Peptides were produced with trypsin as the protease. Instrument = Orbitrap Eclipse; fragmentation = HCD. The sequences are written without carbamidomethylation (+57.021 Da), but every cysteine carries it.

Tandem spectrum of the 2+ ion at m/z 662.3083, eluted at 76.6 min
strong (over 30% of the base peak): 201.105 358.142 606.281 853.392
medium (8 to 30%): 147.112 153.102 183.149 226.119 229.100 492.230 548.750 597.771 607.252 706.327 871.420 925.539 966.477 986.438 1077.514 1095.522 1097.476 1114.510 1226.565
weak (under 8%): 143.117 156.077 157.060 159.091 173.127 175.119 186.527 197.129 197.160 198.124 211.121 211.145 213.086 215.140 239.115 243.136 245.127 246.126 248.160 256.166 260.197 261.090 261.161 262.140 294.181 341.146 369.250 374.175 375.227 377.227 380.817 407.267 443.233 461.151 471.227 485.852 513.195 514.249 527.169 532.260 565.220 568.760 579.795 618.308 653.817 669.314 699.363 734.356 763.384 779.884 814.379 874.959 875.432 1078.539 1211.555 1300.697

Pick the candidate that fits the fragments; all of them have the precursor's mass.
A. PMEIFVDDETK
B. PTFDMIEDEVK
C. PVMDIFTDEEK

A: PMEIFVDDETK. Matching b and y ions: 12 for A, 3 for B and 3 for C.

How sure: very high, 99%
Peak labels: 147.112: y1 +K, 248.160: y2 +T, 492.230: y4 +DE, 607.252: y5 +D, 706.327: y6 +V, 853.392: y7 +F, 966.477: y8 +I, 1095.522: y9 +E, 1226.565: y10 +M, 229.100: b2 +PM, 358.142: b3 +E, 471.227: b4 +I, 1077.514: y9-H2O, 814.379: b7-H2O, 201.105: a2, 443.233: a4, 374.175: int(MEI), 461.151: int(DDET)